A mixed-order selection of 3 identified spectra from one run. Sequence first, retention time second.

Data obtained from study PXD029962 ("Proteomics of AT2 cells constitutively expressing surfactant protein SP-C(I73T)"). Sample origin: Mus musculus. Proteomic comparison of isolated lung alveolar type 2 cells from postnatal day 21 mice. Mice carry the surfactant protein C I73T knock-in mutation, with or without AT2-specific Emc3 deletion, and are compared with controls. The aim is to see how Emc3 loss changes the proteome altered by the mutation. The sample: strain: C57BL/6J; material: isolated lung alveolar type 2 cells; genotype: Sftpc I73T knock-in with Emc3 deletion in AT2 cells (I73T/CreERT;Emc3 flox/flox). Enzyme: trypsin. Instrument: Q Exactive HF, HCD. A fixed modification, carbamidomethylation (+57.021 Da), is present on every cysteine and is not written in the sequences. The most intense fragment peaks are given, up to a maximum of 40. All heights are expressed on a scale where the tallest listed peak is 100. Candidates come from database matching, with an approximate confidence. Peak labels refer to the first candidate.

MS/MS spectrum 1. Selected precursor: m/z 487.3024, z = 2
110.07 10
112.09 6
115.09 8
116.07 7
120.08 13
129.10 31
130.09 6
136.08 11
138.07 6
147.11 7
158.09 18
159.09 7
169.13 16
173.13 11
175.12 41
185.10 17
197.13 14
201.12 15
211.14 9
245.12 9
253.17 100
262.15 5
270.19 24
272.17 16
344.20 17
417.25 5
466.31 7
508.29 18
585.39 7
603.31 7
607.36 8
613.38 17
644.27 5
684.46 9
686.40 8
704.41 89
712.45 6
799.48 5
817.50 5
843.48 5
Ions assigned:
* 175.12 = y1 +R
* 262.15 = y2 +S
* 508.29 = y4 +FV
* 607.36 = y5 +V
* 704.41 = y6 +P
* 270.19 = b2 +IR
* 466.31 = b4 +PV
* 613.38 = b5 +F
* 712.45 = b6 +V
* 799.48 = b7 +S
* 158.09 = y1-17
* 245.12 = y2-17
* 344.20 = y3-17
* 686.40 = y6-18
* 843.48 = y7-17
* 253.17 = b2-17
* 585.39 = a5
* 684.46 = a6
* 169.13 = internal PV-28
* 197.13 = internal PV
* 112.09 = immonium R-17
* 120.08 = immonium F
Assignment: IRPVFVSR (0.99)
Elution time: 54.8 minutes

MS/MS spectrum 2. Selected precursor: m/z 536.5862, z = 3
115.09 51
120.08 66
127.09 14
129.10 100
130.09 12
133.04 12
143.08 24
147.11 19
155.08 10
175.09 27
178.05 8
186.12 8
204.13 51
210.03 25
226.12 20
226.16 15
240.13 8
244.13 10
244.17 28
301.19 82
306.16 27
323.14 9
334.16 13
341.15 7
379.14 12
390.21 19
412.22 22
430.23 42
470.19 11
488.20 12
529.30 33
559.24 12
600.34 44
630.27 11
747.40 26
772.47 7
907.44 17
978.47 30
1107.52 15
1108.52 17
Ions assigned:
* 147.11 = y1 +K
* 244.17 = y2 +P
* 301.19 = y3 +G
* 430.23 = y4 +E
* 529.30 = y5 +V
* 600.34 = y6 +A
* 747.40 = y7 +F
* 907.44 = y8 +C
* 978.47 = y9 +A
* 1107.52 = y10 +E
* 143.08 = b2 +AA
* 630.27 = b6
* 129.10 = y1-18
* 130.09 = y1-17
* 226.16 = y2-18
* 412.22 = y4-18
* 115.09 = a2
* 127.09 = internal GP-28
* 155.08 = internal GP
* 244.13 = internal DK
* 379.14 = internal ACF
* 488.20 = internal DDKE
* 120.08 = immonium F
* 133.04 = immonium C(cam)
* 1108.52 = y10 iso1
Assignment: AADDKEACFAVEGPK (0.99)
Elution time: 40.5 minutes

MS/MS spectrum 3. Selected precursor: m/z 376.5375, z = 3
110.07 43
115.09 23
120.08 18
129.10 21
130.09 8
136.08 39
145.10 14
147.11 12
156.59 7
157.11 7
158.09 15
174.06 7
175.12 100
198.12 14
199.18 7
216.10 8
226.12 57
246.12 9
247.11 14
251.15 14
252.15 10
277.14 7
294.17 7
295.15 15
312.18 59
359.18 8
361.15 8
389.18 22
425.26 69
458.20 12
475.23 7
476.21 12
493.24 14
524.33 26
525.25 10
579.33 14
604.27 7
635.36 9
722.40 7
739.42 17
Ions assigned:
* 175.12 = y1 +R
* 312.18 = y2 +H
* 156.59 = y2^2
* 425.26 = y3 +I
* 524.33 = y4 +V
* 739.42 = y6 +SQ
* 226.12 = b2 +PQ
* 389.18 = b3 +Y
* 476.21 = b4 +S
* 604.27 = b5 +Q
* 157.11 = y1-18
* 158.09 = y1-17
* 294.17 = y2-18
* 295.15 = y2-17
* 635.36 = y5-17
* 722.40 = y6-17
* 458.20 = b4-18
* 198.12 = a2
* 216.10 = internal SQ
* 251.15 = internal IH
* 110.07 = immonium H
* 136.08 = immonium Y
Assignment: PQYSQVIHR (0.99)
Elution time: 27.0 minutes